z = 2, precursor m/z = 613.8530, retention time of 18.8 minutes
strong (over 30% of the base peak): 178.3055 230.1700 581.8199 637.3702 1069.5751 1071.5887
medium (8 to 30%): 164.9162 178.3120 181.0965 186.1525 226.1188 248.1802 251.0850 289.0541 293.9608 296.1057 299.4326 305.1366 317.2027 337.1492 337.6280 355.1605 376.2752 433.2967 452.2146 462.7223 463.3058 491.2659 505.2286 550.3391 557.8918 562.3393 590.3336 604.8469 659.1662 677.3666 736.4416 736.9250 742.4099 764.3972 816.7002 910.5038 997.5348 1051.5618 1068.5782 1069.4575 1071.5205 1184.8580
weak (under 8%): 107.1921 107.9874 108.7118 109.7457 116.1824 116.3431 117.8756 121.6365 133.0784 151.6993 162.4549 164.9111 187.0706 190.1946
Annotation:
whole tag 230.1700
b1 317.2027
y1 376.2752
y2 463.3058
b3 491.2659
y3 550.3391
a4 562.3393
b4 590.3336
parent-H2O^2 604.8469
y4 637.3702
b5 677.3666
y5 736.4416
b6 764.3972
y7 910.5038
Peptide call: [TMT6plex]-SSSVSSSK[TMT6plex]
P(correct): 99%
Modified residues: a TMT 6/10/11-plex tag on the N-terminus and a TMT 6/10/11-plex tag on K8 | Calculated mass: 1225.6920 Da | Precursor error: -0.4 ppm | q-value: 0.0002 | Neutral mass: 1225.691 Da | Order not shown by the fragments: none

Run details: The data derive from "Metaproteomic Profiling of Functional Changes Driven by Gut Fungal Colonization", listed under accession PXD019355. This sample is of Mus musculus origin. Sample details: material: jejunal tissue. Protein digestion was performed with trypsin. Instrument: Orbitrap Fusion Lumos, HCD.